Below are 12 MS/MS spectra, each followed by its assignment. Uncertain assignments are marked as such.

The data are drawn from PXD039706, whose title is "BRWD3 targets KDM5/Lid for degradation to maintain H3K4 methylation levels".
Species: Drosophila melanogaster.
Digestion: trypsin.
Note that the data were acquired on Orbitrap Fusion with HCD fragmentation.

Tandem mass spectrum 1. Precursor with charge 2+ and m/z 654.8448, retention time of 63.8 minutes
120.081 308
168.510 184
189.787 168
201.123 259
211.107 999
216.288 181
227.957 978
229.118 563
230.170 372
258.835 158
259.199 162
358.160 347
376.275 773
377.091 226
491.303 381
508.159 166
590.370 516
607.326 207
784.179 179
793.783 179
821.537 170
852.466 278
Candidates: {"(ac)-SVEVDFVDK(tmt)": "probable"}
PTMs: acetylation on the N-terminus and a TMT 6/10/11-plex tag on K9 | Source protein: Septin-2 (Septin2, P54359) | Location: 2-10 | Protein's organism: Drosophila melanogaster | Order not fixed by the main ion series: S1-V2, D5-F6
Identified fragments:
ion	m/z
b2-18	211.107
y1	376.275
b2	229.118
y3	590.370
y2	491.303
intact tag	230.170
b3	358.160
imm F	120.081
y5	852.466
a2	201.123

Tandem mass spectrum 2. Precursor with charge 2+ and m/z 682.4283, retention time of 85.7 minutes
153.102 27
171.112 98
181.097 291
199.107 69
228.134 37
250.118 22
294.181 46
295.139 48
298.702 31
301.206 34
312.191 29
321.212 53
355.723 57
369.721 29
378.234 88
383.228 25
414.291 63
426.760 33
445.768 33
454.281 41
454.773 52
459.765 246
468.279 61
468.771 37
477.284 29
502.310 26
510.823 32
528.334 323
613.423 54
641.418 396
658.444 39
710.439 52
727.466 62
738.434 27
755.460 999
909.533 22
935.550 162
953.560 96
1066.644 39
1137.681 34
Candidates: unidentified

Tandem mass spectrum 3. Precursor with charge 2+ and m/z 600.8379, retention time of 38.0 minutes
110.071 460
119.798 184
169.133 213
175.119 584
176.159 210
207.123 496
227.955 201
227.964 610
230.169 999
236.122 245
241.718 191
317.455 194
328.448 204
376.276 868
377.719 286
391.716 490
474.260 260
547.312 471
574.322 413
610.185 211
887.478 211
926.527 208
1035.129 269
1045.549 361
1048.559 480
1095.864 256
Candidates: not identified

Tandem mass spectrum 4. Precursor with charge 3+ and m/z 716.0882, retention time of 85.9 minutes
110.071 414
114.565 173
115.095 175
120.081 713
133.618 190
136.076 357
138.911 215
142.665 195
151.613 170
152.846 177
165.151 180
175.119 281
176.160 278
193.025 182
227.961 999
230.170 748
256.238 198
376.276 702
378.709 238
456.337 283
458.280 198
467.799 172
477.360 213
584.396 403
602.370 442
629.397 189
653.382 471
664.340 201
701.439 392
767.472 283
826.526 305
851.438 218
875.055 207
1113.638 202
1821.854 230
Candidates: {"(tmt)-LLQIEAESPGLLNYK(tmt)": "likely"}
Identified fragments:
ion	m/z
intact tag	230.170
y1	376.276
y3	653.382
b3	584.396
imm Y	136.076
b5	826.526
b2	456.337
b8	1113.638

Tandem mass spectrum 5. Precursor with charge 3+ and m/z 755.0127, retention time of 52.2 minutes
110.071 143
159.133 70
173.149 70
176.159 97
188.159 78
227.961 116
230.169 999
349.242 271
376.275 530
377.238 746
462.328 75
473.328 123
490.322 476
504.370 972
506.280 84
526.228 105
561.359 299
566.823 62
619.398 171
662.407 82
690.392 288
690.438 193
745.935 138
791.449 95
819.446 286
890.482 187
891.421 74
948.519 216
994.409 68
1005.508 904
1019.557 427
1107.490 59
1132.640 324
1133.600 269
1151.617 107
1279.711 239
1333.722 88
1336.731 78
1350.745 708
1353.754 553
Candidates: {"(tmt)-FEPC(cam)QHQIAC(cam)EEC(cam)GIR": "likely"}
Identified fragments:
ion	m/z
intact tag	230.169
b1	377.238
a1	349.242
imm H	110.071
b2	506.280
b5	891.421
y8	994.409
y9	1107.490

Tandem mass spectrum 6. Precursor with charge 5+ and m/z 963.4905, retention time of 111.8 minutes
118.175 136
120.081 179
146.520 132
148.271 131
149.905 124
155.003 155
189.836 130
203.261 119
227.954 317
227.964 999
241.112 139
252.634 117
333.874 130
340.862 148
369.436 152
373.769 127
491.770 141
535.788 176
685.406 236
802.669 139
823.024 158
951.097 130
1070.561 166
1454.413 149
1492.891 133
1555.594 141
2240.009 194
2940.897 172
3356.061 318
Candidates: none found

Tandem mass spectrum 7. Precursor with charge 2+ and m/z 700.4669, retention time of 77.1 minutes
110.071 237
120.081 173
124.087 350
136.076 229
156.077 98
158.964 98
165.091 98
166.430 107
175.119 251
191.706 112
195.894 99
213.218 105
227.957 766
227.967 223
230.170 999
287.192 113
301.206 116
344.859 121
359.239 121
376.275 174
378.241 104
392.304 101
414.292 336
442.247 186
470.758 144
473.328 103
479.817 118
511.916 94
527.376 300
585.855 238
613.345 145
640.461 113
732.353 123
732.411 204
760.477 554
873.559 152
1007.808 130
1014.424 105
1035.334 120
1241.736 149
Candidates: {"(tmt)-ALLLPLSSK(tmt)": "likely"}
Identified fragments:
ion	m/z
intact tag	230.170
y5	760.477
b2	414.292
b3	527.376
y1	376.275
y6	873.559
b1	301.206
b4	640.461

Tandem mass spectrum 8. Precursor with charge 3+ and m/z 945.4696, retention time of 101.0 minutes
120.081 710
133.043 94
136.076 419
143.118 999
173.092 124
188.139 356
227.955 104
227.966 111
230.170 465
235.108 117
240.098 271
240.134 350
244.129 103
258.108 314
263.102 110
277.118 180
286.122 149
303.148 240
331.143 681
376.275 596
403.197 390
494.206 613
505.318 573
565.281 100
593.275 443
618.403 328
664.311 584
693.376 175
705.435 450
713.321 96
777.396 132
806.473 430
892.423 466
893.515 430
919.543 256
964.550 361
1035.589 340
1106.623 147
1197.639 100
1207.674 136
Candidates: not identified

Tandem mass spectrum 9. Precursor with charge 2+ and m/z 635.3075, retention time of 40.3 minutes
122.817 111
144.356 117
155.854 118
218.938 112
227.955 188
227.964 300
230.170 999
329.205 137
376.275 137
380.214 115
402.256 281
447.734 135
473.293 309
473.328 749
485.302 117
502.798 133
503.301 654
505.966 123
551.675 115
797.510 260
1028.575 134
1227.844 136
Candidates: unidentified

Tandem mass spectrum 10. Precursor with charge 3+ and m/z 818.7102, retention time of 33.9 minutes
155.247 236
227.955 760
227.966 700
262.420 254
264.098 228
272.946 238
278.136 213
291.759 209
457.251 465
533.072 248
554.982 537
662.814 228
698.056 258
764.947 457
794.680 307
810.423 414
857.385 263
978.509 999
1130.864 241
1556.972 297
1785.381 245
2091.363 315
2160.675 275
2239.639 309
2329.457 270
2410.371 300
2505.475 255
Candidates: {"(tmt)-SSC(cam)SM(ox)SSTSNTTPAPQQPQGR": "possible"}
Identified fragments:
ion	m/z
y9	978.509
y4	457.251
y7	810.423

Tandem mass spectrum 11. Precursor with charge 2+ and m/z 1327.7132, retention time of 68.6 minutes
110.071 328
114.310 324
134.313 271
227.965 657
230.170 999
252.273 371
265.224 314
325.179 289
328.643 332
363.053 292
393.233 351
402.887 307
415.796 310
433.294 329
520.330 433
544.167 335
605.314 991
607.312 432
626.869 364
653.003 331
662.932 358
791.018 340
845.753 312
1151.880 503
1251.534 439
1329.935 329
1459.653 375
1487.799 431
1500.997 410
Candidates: no peptide assigned

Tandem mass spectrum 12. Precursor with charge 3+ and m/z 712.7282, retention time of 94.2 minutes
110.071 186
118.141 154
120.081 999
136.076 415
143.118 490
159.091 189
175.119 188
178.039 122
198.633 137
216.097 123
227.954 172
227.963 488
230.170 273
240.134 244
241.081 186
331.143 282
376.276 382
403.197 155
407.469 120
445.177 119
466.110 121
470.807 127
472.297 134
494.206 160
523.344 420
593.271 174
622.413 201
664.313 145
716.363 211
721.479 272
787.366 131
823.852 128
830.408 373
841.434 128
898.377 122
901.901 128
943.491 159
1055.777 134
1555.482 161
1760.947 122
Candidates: {"(tmt)-ELEDNLNQVMVVFK(tmt)": "confident"}
PTMs: a TMT 6/10/11-plex tag on the N-terminus and a TMT 6/10/11-plex tag on K14 | Order not fixed by the main ion series: E1-L2, E3-D4, N7-M10
Identified fragments:
ion	m/z
imm F	120.081
y2	523.344
y1	376.276
b5	830.408
intact tag	230.170
y4	721.479
b4	716.363
y3	622.413
b6	943.491
b2	472.297
y13-17	1760.947